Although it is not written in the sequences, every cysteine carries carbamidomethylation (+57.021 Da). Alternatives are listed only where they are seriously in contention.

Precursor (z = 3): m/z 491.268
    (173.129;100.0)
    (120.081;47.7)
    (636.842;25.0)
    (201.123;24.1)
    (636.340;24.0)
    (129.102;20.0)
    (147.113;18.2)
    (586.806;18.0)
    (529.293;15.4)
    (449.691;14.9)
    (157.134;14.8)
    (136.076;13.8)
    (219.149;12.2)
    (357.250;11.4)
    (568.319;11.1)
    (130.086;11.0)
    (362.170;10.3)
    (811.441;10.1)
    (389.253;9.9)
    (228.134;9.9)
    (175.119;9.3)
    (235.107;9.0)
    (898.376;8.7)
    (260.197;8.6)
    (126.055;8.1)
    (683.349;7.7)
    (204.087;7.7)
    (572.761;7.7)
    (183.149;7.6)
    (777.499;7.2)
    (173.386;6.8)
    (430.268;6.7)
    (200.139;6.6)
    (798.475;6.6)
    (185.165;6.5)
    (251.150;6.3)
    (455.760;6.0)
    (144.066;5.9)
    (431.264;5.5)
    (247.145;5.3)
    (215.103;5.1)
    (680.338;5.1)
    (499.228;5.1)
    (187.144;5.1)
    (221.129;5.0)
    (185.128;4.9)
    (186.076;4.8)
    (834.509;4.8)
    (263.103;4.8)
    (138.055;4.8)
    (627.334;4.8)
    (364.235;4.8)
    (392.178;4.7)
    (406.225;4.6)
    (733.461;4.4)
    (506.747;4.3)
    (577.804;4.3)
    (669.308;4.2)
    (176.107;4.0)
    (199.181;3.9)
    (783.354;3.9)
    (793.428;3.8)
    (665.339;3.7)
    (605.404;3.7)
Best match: SIVDFVKDHGNIK (0.99)
Elemental formula: C66H106N18O20
Cleavages seen: 10 of 12
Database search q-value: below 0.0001
Observed mass: 1470.782 Da
What each peak is:
    (173.129;100.0) (a2)
    (120.081;47.7) (imm(F))
    (636.842;25.0) (y11^2+ isotope)
    (201.123;24.1) (b2)
    (636.340;24.0) (y11^2+)
    (129.102;20.0) (y1-H2O)
    (147.113;18.2) (y1)
    (586.806;18.0) (y10^2+)
    (529.293;15.4) (y9^2+)
    (449.691;14.9) (unknown)
    (157.134;14.8) (unknown)
    (136.076;13.8) (unknown)
    (219.149;12.2) (int FV-CO)
    (357.250;11.4) (unknown)
    (568.319;11.1) (y5)
    (130.086;11.0) (y1-NH3)
    (362.170;10.3) (int VDF)
    (811.441;10.1) (y7)
    (389.253;9.9) (unknown)
    (228.134;9.9) (int NI)
    (175.119;9.3) (unknown)
    (235.107;9.0) (int DF-CO)
    (898.376;8.7) (unknown)
    (260.197;8.6) (y2)
    (126.055;8.1) (unknown)
    (683.349;7.7) (y6)
    (204.087;7.7) (unknown)
    (572.761;7.7) (unknown)
    (183.149;7.6) (unknown)
    (777.499;7.2) (unknown)
    (173.386;6.8) (unknown)
    (430.268;6.7) (unknown)
    (200.139;6.6) (int NI-CO)
    (798.475;6.6) (unknown)
    (185.165;6.5) (unknown)
    (251.150;6.3) (unknown)
    (455.760;6.0) (y8^2+)
    (144.066;5.9) (unknown)
    (431.264;5.5) (y4)
    (247.145;5.3) (int FV)
    (215.103;5.1) (int VD)
    (680.338;5.1) (unknown)
    (499.228;5.1) (unknown)
    (187.144;5.1) (unknown)
    (221.129;5.0) (unknown)
    (185.128;4.9) (unknown)
    (186.076;4.8) (unknown)
    (834.509;4.8) (unknown)
    (263.103;4.8) (int DF)
    (138.055;4.8) (unknown)
    (627.334;4.8) (y11-H2O^2+)
    (364.235;4.8) (unknown)
    (392.178;4.7) (unknown)
    (406.225;4.6) (y7^2+)
    (733.461;4.4) (unknown)
    (506.747;4.3) (unknown)
    (577.804;4.3) (y10-H2O^2+)
    (669.308;4.2) (unknown)
    (176.107;4.0) (unknown)
    (199.181;3.9) (unknown)
    (783.354;3.9) (unknown)
    (793.428;3.8) (y7-H2O)
    (665.339;3.7) (y6-H2O)
    (605.404;3.7) (unknown)

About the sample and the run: Sample conditions: organism: human gut microbiota; material: fecal microbes (stool). The enzyme used for digestion was trypsin. Fragmentation: HCD; instrument: Orbitrap Fusion.